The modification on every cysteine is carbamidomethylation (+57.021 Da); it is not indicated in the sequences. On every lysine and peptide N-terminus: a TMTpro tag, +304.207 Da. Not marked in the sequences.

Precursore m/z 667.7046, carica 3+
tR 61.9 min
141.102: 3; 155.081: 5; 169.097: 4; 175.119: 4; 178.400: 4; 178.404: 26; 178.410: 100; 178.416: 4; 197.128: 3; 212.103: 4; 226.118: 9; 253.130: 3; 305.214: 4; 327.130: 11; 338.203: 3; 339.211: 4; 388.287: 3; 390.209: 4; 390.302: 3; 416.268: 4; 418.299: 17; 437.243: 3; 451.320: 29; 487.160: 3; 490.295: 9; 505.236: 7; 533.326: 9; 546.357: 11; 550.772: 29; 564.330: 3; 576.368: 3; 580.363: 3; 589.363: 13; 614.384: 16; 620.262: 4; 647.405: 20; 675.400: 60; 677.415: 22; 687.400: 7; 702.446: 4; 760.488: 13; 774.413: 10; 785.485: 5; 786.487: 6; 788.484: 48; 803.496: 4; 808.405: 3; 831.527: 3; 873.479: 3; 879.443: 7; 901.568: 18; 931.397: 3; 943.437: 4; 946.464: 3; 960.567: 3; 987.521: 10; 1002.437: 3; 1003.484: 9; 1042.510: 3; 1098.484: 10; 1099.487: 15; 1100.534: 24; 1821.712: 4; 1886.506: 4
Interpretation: IQEIIPGGDCYK
Conf.: firm, 99%
Chemical formula: C77[13C]14H147N17[15N]4O26S | Calculated monoisotopic mass: 2000.0898 Da | Explained intensity: 49% | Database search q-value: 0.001 | Protein match: Syntaxin-binding protein 4 (STXBP4, Q6ZWJ1) | Position in protein: 49-60 | Observed mass: 2000.092 Da | Termini: one end was not made by the enzyme
Identified fragments:
155.081 int. PG
212.103 int. PGG
305.214 cleaved tag
327.130 int. PGGD
390.302 a1
418.299 b1
451.320 y1
487.160 int. PGGDC
546.357 b2
550.772 y7 2+
614.384 y2
647.405 a3
675.400 b3
760.488 a4
774.413 y3
788.484 b4
901.568 b5
946.464 y5
1003.484 y6
1100.534 y7

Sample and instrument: The sample was sourced from Homo sapiens. Recorded for this sample: strain: HCT116; material: cell lysate; extract: soluble fraction after 48-58 °C heat gradient; multiplexed treatments: water control, O-acetyl-ADP-ribose, ADP-ribose, nicotinamide, NAD, AMP (1 mM each). Protease: trypsin. Note that the data were acquired on Orbitrap Fusion Lumos with HCD fragmentation.